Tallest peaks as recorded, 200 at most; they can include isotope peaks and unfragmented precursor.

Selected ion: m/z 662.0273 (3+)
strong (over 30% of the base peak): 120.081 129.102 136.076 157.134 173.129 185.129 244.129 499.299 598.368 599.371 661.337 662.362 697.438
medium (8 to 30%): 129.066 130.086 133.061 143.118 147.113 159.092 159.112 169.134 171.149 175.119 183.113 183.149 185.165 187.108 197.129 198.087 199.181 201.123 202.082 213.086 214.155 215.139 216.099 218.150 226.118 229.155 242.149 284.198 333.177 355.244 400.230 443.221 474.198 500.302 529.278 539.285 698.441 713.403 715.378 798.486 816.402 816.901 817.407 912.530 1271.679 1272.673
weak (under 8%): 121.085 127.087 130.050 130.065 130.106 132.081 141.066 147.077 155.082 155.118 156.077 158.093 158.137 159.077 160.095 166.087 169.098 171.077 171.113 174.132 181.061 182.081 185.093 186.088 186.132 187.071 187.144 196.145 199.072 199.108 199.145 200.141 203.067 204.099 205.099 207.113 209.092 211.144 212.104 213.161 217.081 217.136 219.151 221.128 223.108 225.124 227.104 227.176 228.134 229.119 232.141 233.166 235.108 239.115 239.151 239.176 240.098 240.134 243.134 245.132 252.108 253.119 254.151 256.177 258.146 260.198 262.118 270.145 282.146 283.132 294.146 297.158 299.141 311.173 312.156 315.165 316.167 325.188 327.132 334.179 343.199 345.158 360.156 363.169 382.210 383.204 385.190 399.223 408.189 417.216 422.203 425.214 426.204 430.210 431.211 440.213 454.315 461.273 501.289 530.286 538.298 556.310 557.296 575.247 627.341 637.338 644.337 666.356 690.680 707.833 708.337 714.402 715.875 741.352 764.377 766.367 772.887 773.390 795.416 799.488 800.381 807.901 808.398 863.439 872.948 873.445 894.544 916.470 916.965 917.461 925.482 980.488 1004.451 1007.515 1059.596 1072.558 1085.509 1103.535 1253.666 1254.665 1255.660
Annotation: [(147.077, "y1 +Q"), (244.129, "y2 +P"), (400.230, "y3 +R"), (499.299, "y4 +V"), (598.368, "y5 +V"), (697.438, "y6 +V"), (798.486, "y7 +T"), (912.530, "y8 +N"), (1059.596, "y9 +F"), (1271.679, "y11 +PD"), (185.129, "b2 +AL"), (284.198, "b3 +V"), (399.223, "b4 +D"), (713.403, "b6 +KW"), (925.482, "b8 +PD"), (1072.558, "b9 +F"), (129.066, "y1-H2O"), (130.050, "y1-NH3"), (226.118, "y2-H2O"), (227.104, "y2-NH3"), (383.204, "y3-NH3"), (1253.666, "y11-H2O"), (627.341, "y11-H2O²⁺"), (157.134, "a2"), (171.149, "internal-VV-CO"), (173.129, "internal-TV-CO"), (183.113, "internal-TV-H2O"), (185.093, "internal-PD-CO"), (185.165, "internal-LV-CO"), (198.087, "internal-NT-H2O"), (199.145, "internal-VV"), (201.123, "internal-TV"), (213.086, "internal-PD"), (213.161, "internal-LV"), (216.099, "internal-NT"), (256.177, "internal-VR"), (262.118, "internal-FN"), (297.158, "internal-NTV-H2O"), (315.165, "internal-NTV"), (343.199, "internal-VDK"), (345.158, "internal-FNT-H2O"), (355.244, "internal-VVR"), (360.156, "internal-PDF"), (363.169, "internal-FNT"), (430.210, "internal-DKW"), (454.315, "internal-VVVR"), (474.198, "internal-PDFN"), (529.278, "internal-VDKW"), (575.247, "internal-PDFNT"), (120.081, "F immonium"), (159.092, "W immonium"), (121.085, "F immonium 13C"), (158.137, "a2 13C"), (160.095, "W immonium 13C"), (174.132, "internal-TV-CO 13C"), (186.132, "b2 13C"), (245.132, "y2 13C"), (431.211, "internal-DKW 13C"), (500.302, "y4 13C"), (530.286, "internal-VDKW 13C"), (599.371, "y5 13C"), (698.441, "y6 13C"), (714.402, "b6 13C"), (799.488, "y7 13C"), (1254.665, "y11-H2O 13C"), (1255.660, "y11-H2O 13C2"), (1272.673, "y11 13C")]
Leading candidate: ALVDKWPDFNTVVVRPQ
Reliability: 99%
Molecular formula: C92H142N24O25; Share of listed intensity explained: 50%; Backbone bonds with an ion: 13 of 16; Species: Mus musculus; Termini: one end was not made by the enzyme; Order taken from the database: A1-L2, K5-W6, P7-D8

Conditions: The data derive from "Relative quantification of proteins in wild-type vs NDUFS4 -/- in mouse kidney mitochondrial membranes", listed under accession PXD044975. The analysed material came from Mus musculus. Conditions of this sample: material: kidney mitochondrial membranes; genotype: wild type; health: healthy; time: age 4-5 weeks. Proteins were cut into peptides with trypsin. Peptides were fragmented with HCD and the spectra were recorded on Q Exactive HF.